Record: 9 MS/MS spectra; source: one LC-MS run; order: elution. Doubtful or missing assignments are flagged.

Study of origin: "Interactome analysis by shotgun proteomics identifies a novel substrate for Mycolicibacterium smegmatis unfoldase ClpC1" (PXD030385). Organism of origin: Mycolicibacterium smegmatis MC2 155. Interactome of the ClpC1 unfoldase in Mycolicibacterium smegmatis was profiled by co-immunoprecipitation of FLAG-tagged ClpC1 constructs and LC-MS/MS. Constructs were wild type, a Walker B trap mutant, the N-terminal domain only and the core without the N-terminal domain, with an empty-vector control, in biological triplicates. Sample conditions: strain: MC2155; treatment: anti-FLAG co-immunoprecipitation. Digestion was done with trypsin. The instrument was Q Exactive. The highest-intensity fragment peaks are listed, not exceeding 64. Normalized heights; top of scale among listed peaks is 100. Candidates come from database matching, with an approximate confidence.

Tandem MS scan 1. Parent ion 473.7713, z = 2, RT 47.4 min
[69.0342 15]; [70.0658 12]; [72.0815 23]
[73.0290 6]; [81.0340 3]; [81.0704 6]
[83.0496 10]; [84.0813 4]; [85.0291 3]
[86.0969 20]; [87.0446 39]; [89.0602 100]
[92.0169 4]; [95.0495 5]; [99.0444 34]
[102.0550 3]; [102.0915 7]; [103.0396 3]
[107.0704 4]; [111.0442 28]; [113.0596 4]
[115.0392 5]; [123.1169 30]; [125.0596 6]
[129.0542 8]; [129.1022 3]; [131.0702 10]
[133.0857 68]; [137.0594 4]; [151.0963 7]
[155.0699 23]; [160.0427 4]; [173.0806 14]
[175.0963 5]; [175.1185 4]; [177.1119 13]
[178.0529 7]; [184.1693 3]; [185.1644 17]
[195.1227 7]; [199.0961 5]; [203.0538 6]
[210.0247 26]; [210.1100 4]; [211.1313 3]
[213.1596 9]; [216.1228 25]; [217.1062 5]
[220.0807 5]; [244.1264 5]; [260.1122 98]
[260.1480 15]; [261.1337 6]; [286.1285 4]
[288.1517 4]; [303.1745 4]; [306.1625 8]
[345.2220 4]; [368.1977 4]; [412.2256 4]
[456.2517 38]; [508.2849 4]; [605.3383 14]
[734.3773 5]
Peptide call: VLEPYGIR
Posterior probability: 90%
Backbone bonds with an ion: 5 of 7 | Measured neutral mass: 945.528 Da | Stretches of unproven order: V1-L2, G6-I7
Explained peaks:
Imm-V: 72.0815
Imm-L/I: 86.0969
a2: 185.1644
y5: 605.3383
Imm-P: 70.0658
b2: 213.1596
y6: 734.3773
y5^2: 303.1745
y4: 508.2849
y1: 175.1185
y3: 345.2220
Imm-E: 102.0550

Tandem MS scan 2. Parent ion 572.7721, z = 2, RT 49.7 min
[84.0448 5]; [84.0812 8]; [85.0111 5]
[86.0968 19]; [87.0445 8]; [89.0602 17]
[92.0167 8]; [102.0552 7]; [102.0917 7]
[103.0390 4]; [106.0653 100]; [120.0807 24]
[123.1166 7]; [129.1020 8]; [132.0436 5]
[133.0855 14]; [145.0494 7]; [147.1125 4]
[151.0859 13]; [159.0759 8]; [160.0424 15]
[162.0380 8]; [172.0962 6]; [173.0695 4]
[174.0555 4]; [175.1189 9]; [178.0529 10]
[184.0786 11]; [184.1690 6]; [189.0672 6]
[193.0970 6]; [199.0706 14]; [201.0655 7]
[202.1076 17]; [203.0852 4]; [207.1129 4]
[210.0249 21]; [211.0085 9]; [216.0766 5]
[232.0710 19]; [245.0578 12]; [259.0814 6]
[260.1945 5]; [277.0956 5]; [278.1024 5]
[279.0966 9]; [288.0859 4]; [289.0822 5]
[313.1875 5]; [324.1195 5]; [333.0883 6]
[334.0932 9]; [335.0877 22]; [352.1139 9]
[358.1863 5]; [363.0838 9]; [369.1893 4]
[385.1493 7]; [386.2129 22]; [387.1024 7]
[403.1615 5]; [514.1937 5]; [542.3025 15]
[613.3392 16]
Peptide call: [Gln->pyro-Glu]-QGFSEAGVGPGR
Posterior probability: 90%
Backbone bonds with an ion: 5 of 11 | Measured neutral mass: 1143.530 Da | Stretches of unproven order: Q1-S4, G7-V8, G9-G11
Explained peaks:
Imm-F: 120.0807
y4: 386.2129
y7: 613.3392
y6: 542.3025
y1: 175.1189
b4-H2O: 385.1493
Imm-E: 102.0552
b5-H2O: 514.1937
a1: 84.0448
b4: 403.1615
y4-NH3: 369.1893

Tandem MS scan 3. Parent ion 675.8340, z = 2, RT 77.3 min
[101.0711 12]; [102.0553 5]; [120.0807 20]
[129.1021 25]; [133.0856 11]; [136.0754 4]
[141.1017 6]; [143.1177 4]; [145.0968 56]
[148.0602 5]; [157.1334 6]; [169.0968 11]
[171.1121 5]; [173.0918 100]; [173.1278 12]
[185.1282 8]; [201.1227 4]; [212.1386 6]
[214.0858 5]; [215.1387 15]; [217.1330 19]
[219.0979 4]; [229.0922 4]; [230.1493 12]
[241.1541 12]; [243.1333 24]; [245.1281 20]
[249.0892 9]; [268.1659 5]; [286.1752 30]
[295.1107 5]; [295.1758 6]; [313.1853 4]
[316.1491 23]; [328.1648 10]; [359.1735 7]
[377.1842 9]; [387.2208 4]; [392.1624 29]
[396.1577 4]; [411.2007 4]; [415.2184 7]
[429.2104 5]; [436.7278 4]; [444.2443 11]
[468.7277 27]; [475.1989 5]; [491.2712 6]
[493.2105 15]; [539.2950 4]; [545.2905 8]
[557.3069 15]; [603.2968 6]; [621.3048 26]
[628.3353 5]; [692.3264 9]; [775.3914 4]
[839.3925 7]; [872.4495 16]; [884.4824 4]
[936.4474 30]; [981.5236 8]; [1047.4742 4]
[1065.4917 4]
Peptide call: TALEPFM[Oxidation]TKPAE
Posterior probability: 99%
Backbone bonds with an ion: 10 of 11 | Measured neutral mass: 1349.653 Da | Stretches of unproven order: T1-A2
Explained peaks:
b2: 173.0918
a2: 145.0968
y8: 936.4474
b3: 286.1752
internal PFM[Oxidation]: 392.1624
y8^2: 468.7277
internal PFM[Oxidation]TK: 621.3048
internal LE: 243.1333
y3: 316.1491
Imm-F: 120.0807
internal PF: 245.1281
internal PF-CO: 217.1330
y8-CH4SO: 872.4495
internal LE-CO: 215.1387
internal PFM[Oxidation]T: 493.2105
internal TK: 230.1493
y4: 444.2443
internal PA: 169.0968
internal M[Oxidation]T: 249.0892
internal M[Oxidation]TK: 377.1842
y6: 692.3264
internal AL: 185.1282
y5: 545.2905
internal M[Oxidation]TK-H2O: 359.1735
b4: 415.2184
y7: 839.3925
internal AL-CO: 157.1334
internal TK-H2O: 212.1386
internal PA-CO: 141.1017
y1: 148.0602
b3-H2O: 268.1659
internal FM[Oxidation]: 295.1107
Imm-E: 102.0553
y9: 1065.4917
y9-H2O: 1047.4742
y7-CH4SO: 775.3914
a4: 387.2208
y2: 219.0979
internal FM[Oxidation]T: 396.1577
y8-CH4SO^2: 436.7278

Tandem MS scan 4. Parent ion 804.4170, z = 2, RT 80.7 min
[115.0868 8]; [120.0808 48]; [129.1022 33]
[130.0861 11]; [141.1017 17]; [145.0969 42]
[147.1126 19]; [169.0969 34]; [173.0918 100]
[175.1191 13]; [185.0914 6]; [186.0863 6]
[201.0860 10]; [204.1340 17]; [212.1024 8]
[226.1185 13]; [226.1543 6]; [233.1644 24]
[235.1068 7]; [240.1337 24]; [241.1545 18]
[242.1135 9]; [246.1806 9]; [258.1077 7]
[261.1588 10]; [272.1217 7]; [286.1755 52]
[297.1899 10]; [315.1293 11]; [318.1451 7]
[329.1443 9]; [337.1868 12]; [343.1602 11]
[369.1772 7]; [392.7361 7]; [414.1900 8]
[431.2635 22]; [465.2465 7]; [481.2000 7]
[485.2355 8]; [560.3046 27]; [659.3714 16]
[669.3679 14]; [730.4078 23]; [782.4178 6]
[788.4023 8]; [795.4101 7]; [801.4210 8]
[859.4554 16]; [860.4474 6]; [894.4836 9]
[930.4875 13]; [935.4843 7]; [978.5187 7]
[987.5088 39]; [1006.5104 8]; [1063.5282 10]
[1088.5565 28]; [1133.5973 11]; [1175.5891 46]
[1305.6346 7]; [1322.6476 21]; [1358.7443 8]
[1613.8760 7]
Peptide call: TALFSTGAEAVENAVK
Posterior probability: 99%
Backbone bonds with an ion: 13 of 15 | Measured neutral mass: 1606.819 Da | Stretches of unproven order: T1-A2, N13-A14
Explained peaks:
b2: 173.0918
b3: 286.1755
Imm-F: 120.0808
y12: 1175.5891
a2: 145.0969
y10: 987.5088
y1-H2O: 129.1022
y11: 1088.5565
y5: 560.3046
internal LF-CO: 233.1644
y7: 730.4078
y4: 431.2635
y13: 1322.6476
y1: 147.1126
y6: 659.3714
y8: 859.4554
y9: 930.4875
internal VEN: 343.1602
internal ENA: 315.1293
y1-NH3: 130.0861
internal AE: 201.0860
internal LF: 261.1588
internal GAEA: 329.1443
y2: 246.1806
internal AEA: 272.1217
internal FS: 235.1068
prec-H2O^2: 795.4101
y13-NH3: 1305.6346
internal GAE: 258.1077
internal NA: 186.0863

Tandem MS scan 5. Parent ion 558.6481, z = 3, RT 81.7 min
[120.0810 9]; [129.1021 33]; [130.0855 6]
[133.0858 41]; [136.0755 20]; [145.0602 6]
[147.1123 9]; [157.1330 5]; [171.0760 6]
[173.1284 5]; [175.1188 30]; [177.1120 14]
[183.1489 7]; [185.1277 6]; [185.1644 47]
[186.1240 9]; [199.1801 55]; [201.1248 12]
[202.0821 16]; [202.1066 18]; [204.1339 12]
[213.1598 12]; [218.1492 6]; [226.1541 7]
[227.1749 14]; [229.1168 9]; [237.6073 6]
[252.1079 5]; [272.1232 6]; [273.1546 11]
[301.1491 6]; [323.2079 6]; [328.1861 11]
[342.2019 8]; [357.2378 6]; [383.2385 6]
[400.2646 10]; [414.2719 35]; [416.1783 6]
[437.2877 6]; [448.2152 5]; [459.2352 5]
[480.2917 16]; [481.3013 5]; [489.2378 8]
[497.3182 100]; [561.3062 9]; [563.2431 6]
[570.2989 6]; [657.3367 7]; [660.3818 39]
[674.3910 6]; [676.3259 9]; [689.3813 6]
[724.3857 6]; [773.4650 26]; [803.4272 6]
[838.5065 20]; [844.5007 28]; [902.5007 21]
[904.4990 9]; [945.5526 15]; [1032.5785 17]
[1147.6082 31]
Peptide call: ILSGGVDSTALYPPKR
Posterior probability: 99%
Backbone bonds with an ion: 10 of 15 | Measured neutral mass: 1672.922 Da | Stretches of unproven order: S3-V6, P14-K15
Explained peaks:
y4: 497.3182
a2: 199.1801
y5: 660.3818
y10: 1147.6082
y1: 175.1188
y7: 844.5007
y6: 773.4650
Imm-Y: 136.0755
y9: 1032.5785
y4-NH3: 480.2917
internal SGG: 202.0821
y8: 945.5526
b2: 227.1749
internal LS: 201.1248
y3: 400.2646
internal PK: 226.1541
internal GVD: 272.1232
internal PPK: 323.2079
internal SGGV: 301.1491
y14^2: 724.3857
y3-NH3: 383.2385
internal SG: 145.0602
internal AL: 185.1277
internal AL-CO: 157.1330
internal LS-CO: 173.1284

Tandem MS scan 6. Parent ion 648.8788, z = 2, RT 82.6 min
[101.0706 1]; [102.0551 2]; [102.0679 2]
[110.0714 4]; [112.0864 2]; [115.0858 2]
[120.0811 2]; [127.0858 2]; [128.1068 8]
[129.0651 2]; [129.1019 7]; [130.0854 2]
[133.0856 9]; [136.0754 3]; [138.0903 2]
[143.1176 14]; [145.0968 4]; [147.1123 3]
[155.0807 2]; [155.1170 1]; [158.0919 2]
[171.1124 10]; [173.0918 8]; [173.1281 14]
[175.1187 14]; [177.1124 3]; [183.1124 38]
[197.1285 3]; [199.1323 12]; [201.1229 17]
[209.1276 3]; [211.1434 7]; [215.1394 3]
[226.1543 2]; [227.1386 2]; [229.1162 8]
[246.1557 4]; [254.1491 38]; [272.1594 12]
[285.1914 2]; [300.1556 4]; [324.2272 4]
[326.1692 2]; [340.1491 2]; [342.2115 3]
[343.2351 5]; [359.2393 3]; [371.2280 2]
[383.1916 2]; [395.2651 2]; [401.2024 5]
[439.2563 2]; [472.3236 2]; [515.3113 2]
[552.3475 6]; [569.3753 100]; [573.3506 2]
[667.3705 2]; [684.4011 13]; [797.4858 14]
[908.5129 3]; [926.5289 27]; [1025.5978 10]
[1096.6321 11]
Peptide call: VTAVEIDPLLAR
Posterior probability: 99%
Backbone bonds with an ion: 10 of 11 | Measured neutral mass: 1295.743 Da | Stretches of unproven order: V1-T2
Explained peaks:
y5: 569.3753
b2-H2O: 183.1124
b3-H2O: 254.1491
y8: 926.5289
b2: 201.1229
y7: 797.4858
internal AV-CO: 143.1176
y1: 175.1187
a2: 173.1281
y6: 684.4011
b3: 272.1594
y10: 1096.6321
y9: 1025.5978
internal AV: 171.1124
internal TA: 173.0918
internal VE: 229.1162
internal PL: 211.1434
y5-NH3: 552.3475
a4: 343.2351
internal TAVE: 401.2024
internal AVE: 300.1556
internal TA-CO: 145.0968
internal PLL: 324.2272
y2: 246.1557
y3-NH3: 342.2115
y3: 359.2393
y8-H2O: 908.5129
Imm-E: 102.0551
internal IDP: 326.1692
y1-NH3: 158.0919
b4: 371.2280
internal IDPL: 439.2563
internal PLLA: 395.2651
y4: 472.3236
internal TA-H2O: 155.0807
Imm-R-NH3: 112.0864
y6-NH3: 667.3705

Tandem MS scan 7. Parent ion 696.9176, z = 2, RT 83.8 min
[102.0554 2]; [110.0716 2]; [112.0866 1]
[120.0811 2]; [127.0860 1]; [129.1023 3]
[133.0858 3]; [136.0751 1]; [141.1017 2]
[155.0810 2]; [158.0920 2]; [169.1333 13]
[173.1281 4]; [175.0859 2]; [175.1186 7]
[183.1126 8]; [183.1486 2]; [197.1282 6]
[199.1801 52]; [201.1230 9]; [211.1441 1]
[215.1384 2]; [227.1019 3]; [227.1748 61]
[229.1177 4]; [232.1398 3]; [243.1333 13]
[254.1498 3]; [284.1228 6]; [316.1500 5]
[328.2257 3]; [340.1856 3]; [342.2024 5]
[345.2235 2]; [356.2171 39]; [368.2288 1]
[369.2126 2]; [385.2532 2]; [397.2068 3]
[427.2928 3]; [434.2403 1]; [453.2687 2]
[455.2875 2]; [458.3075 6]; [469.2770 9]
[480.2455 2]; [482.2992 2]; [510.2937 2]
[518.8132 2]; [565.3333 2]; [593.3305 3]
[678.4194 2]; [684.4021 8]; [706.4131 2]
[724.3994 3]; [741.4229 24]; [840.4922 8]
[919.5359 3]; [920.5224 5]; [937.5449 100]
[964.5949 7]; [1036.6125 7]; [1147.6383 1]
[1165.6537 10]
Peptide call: SLDLPANLAIPLR
Posterior probability: 90%
Backbone bonds with an ion: 5 of 12 | Measured neutral mass: 1391.821 Da | Stretches of unproven order: S1-L2, P5-I10, P11-L12
Explained peaks:
b2: 201.1230
b2-H2O: 183.1126
y9: 964.5949
y1: 175.1186
b3: 316.1500
a2: 173.1281
y3: 385.2532
y1-NH3: 158.0920
Imm-R-NH3: 112.0866
y3-NH3: 368.2288

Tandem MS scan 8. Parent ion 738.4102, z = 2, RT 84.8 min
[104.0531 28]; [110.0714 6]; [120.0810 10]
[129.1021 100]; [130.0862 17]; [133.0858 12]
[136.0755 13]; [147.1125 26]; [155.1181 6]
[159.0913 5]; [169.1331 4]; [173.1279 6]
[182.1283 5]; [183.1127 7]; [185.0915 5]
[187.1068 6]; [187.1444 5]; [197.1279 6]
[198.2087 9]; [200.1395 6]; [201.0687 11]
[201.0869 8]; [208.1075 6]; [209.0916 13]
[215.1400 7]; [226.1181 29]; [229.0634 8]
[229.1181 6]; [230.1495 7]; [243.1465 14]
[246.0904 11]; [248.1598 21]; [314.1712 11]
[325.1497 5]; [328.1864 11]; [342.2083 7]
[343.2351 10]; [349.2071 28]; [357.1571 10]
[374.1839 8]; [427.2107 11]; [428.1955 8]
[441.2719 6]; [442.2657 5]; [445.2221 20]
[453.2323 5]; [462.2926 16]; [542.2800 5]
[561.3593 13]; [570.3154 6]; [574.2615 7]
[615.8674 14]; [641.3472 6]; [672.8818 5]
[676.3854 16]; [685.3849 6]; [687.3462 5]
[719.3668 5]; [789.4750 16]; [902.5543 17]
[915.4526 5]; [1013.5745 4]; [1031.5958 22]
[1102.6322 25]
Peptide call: MNKAELIDVLTTK
Posterior probability: 99%
Backbone bonds with an ion: 12 of 12 | Measured neutral mass: 1474.806 Da | Stretches of unproven order: none
Explained peaks:
y1-H2O: 129.1021
y3: 349.2071
Imm-M: 104.0531
y1: 147.1125
y10: 1102.6322
y9: 1031.5958
y2: 248.1598
b4: 445.2221
y8: 902.5543
y1-NH3: 130.0862
y6: 676.3854
y4: 462.2926
y7: 789.4750
y11^2: 615.8674
internal NK: 243.1465
y5: 561.3593
b2: 246.0904
internal IDV: 328.1864
b4-H2O: 427.2107
internal AEL: 314.1712
b3-NH3: 357.1571
b4-NH3: 428.1955
b2-NH3: 229.0634
b3: 374.1839
internal AE: 201.0869
internal LT: 215.1400
b5: 574.2615
y2-H2O: 230.1495
internal KA: 200.1395
internal LT-H2O: 197.1279
internal ID: 229.1181
internal LIDV: 441.2719
internal LT-CO: 187.1444
b8: 915.4526
b6: 687.3462
internal KAEL: 442.2657
y12^2: 672.8818

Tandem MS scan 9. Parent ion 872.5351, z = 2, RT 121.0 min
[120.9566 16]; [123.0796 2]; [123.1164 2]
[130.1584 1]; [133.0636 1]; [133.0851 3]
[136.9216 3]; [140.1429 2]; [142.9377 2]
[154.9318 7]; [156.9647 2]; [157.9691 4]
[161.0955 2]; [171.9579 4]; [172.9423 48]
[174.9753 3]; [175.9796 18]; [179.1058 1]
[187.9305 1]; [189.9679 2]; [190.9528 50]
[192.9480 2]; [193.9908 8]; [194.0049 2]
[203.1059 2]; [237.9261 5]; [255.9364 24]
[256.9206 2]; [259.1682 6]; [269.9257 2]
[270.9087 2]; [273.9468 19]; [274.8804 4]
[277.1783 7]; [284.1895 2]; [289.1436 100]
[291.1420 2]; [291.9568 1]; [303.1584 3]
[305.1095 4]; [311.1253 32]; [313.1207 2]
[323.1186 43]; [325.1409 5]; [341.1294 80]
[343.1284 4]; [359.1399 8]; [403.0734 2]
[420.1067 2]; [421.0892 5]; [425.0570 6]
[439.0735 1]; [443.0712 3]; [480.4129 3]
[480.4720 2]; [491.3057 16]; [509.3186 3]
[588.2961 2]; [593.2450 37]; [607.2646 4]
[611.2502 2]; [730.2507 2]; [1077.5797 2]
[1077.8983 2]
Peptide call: no peptide assigned
Measured neutral mass: 1743.056 Da